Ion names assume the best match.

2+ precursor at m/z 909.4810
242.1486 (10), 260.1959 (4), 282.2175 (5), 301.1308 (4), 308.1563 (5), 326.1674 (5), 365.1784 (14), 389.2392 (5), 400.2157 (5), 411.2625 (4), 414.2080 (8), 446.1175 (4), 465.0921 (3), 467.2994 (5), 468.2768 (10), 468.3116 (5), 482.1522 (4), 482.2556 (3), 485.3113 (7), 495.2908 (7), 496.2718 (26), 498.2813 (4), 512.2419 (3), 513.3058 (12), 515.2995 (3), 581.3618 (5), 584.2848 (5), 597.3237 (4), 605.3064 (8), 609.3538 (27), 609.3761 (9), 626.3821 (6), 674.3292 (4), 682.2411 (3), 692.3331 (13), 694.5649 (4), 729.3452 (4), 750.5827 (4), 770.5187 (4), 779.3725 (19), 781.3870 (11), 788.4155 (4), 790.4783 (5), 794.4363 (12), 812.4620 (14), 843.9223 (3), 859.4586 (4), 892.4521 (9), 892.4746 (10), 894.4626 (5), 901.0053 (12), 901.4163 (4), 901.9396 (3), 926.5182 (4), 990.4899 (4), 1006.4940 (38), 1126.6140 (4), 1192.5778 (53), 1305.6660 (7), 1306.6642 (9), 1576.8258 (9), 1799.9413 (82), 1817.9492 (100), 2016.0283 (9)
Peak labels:
1817.95,parent
1192.58,y10
1006.49,y9
609.35,b6-NH3
496.27,b5-NH3
779.37,y7
812.46,b7
692.33,y6
513.31,b5
794.44,b7-H2O
242.15,b2
1306.66,y11+i
1576.83,y14
892.45,y8
414.21,internal LWN
605.31,y5
1305.67,y11
495.29,b5-H2O
626.38,b6
400.22,b4
326.17,b3-NH3
389.24,y3
674.33,y6-H2O
1126.61,b10
926.52,b8
260.20,y2
Assignment: QLTGLLWNLSSTDELK
P(correct): 99%
PTMs: none
Intensity explained: 60%
Cleavages seen: 11 of 15
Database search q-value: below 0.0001
Source protein: Plakophilin-1 (PKP1, Q28161)
Protein positions: 350-365
Neutral mass: 1816.947 Da
Residues whose order the peaks leave open: Q1-L2, T3-G4, T12-D13, L15-K16

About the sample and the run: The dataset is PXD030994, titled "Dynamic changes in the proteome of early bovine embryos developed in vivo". The sample comes from Bos taurus. Sample conditions: strain: Holstein (donor dams); material: pooled embryos; setting: developed in vivo; time: 8-12 cell stage. The digestion used trypsin. MS used: timsTOF Pro.